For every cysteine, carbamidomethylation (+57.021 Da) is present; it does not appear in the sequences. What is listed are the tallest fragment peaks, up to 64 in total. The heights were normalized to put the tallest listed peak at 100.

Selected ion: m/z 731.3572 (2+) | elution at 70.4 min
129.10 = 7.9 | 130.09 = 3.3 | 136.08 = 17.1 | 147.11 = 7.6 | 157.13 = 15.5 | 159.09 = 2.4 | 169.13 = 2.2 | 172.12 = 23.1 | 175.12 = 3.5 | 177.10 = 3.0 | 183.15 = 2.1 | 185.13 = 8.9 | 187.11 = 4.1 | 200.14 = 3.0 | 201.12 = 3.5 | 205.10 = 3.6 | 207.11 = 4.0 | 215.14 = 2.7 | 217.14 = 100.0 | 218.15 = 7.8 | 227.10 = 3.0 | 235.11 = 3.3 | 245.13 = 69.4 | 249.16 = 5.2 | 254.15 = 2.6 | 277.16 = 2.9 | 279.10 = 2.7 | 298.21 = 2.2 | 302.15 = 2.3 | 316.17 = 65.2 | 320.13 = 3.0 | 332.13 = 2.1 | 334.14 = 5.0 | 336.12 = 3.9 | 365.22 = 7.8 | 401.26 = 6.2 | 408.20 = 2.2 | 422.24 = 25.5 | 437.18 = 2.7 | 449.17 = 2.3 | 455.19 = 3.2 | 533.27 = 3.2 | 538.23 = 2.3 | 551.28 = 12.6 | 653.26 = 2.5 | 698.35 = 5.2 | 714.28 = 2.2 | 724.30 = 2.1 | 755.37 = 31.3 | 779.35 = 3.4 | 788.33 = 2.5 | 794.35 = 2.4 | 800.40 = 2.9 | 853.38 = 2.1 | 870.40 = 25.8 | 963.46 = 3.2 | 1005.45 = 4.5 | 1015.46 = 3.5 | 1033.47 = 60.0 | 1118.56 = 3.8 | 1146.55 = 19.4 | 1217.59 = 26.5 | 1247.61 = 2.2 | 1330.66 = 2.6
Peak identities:
147.11	y1 +K
218.15	y2 +A
365.22	y3 +F
422.24	y4 +G
551.28	y5 +E
698.35	y6 +F
755.37	y7 +G
870.40	y8 +D
1033.47	y9 +Y
1146.55	y10 +I
1217.59	y11 +A
1330.66	y12 +L
245.13	b2 +ML
316.17	b3 +A
129.10	y1-H2O
130.09	y1-NH3
200.14	y2-H2O
201.12	y2-NH3
533.27	y5-H2O
1015.46	y9-H2O
217.14	a2
157.13	LA-CO internal
177.10	GF-CO internal
185.13	LA internal
205.10	GF internal
249.16	IY-CO internal
277.16	IY internal
279.10	YD internal
298.21	LAI internal
320.13	DGF internal
334.14	GFE internal
336.12	YDG internal
449.17	DGFE internal
136.08	imm(Y)
Ranked matches: {"MLAIYDGFEGFAK": "99%"}
Modifications: none; Molecular formula: C69H100N14O19S; Backbone bonds with an ion: 12 of 12; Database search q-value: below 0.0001; Protein: ATP-dependent 6-phosphofructokinase (LOC113922984, A0A6P9F7N5); Protein positions: 443-455; Precursor neutral mass: 1460.700 Da
Probably co-isolated: HPYFYAPELLYYAQQYK (3+), giving b6 779.35, y6 800.40, y7 963.46, b8 1005.45

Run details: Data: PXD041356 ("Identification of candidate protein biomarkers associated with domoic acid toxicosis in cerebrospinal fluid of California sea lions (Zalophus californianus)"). The sample analysed here came from Zalophus californianus. Sample details: material: cerebrospinal fluid; setting: stranded animals in rehabilitation, collected post-mortem. Peptides were generated by digestion with trypsin. MS instrument: Orbitrap Fusion Lumos.